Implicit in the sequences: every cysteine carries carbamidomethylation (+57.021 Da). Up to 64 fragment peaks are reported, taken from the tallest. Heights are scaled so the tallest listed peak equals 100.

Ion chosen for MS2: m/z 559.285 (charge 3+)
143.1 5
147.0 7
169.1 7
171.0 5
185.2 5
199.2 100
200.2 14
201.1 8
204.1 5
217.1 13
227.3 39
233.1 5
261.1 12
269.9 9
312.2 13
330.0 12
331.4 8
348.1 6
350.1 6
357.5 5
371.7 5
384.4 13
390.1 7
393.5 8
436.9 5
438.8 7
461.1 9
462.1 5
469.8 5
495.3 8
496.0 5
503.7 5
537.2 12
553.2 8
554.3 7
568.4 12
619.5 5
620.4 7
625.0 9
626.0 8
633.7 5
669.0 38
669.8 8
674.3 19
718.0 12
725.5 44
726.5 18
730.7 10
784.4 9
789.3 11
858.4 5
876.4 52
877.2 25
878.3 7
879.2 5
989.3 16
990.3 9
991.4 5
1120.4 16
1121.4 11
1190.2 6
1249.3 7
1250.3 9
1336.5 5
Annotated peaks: 147.0 y1, 199.2 a2, 204.1 y2, 227.3 b2, 261.1 y3, 312.2 a3, 390.1 y4, 438.8 y8++, 495.3 y9++, 537.2 y5, 625.0 y11++, 669.0 y12++, 674.3 y6, 725.5 y13++, 789.3 y7, 858.4 y8-H2O, 876.4 y8, 877.2 y8 iso1, 989.3 y9, 990.3 y9 iso1, 1120.4 y10, 1121.4 y10 iso1, 1336.5 y12
Sequence: LILSEMISDHFEGGK (prob. 0.99)
PTMs: none; Formula: C74H118N18O24S; Cleavages seen: 13 of 14; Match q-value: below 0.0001; Organism: Filifactor alocis; Neutral mass: 1674.833 Da; Order not shown by the fragments: none

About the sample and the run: The sample originates from Filifactor alocis. Proteolysis: trypsin. For these measurements the instrument was Orbitrap Fusion and fragmentation was done by HCD. Fragment tolerance: 0.5 m/z.